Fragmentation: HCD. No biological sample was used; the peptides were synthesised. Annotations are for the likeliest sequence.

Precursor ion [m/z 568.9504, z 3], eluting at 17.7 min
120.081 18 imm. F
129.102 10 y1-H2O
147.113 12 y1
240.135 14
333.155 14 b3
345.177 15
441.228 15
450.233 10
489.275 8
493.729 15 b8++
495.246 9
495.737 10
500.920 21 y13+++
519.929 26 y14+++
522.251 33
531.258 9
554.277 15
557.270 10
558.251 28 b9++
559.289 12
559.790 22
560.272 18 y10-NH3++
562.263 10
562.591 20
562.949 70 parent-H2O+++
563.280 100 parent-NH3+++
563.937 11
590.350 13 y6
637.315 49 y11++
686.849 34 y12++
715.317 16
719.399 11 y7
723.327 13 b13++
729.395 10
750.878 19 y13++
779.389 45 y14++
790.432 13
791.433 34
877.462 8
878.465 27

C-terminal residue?
Lysine (K)

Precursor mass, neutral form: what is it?
Subtract 1.00728 from the m/z and multiply the result by 3: 1703.829 Da.

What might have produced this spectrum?
#1 FGQVHKC[Carbamidomethyl]EETATGLK | 99%